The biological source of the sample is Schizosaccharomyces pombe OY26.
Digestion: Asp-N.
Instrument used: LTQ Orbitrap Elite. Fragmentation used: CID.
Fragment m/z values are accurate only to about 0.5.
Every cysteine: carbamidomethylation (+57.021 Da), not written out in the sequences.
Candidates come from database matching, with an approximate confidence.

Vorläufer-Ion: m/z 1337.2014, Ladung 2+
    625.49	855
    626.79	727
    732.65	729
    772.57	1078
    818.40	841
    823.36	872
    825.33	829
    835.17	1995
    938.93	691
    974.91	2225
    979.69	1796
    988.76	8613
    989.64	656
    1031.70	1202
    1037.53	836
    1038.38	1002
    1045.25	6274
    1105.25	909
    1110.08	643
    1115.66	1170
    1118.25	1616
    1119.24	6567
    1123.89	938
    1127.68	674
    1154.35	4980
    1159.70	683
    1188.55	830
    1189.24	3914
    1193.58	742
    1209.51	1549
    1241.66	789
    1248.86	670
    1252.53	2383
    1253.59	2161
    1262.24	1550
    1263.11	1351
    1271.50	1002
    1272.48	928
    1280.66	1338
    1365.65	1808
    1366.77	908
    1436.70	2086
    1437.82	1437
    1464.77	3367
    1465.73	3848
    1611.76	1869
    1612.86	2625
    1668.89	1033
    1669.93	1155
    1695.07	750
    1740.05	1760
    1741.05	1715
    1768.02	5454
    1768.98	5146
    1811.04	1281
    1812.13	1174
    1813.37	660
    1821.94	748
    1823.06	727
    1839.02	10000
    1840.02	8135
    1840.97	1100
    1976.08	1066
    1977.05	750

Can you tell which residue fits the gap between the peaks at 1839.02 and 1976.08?
The two peaks differ by 137.06; this matches histidine (H), residue mass 137.06.

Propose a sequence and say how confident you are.
(+42.01)-ATNVGPQIRSGELVFGVAHIFASFN
Estimated confidence: very likely

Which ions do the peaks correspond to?
626.79,b12^2
818.40,y7-NH3
823.36,b8
835.17,b16^2 or y7
988.76,b19^2
1037.53,y19-H2O^2
1045.25,b20^2
1154.35,b22^2
1209.51,y11
1252.53,b12
1253.59,b12 isotope
1280.66,y24^2
1365.65,b13
1366.77,b13 isotope
1436.70,a14
1464.77,b14
1465.73,b14 isotope
1611.76,b15
1668.89,b16
1669.93,b16 isotope
1768.02,b17
1768.98,b17 isotope
1821.94,b18-NH3
1823.06,b18-NH3 isotope
1839.02,b18
1840.02,b18 isotope
1976.08,b19
1977.05,b19 isotope

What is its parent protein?
Small ribosomal subunit protein uS11A (rps1401, P0CT56), residues 2 to 26.

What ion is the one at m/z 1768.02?
m/z 1768.02 is b17: the first 17 residues (ATNVGPQIRSGELVFGV), charge 1+.

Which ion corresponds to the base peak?
m/z 1839.02, ion b18, the first 18 residues (ATNVGPQIRSGELVFGVA), charge 1+.

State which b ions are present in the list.
b8, b12, b13, b14, b15, b16, b17, b18, b19, b20 and b22.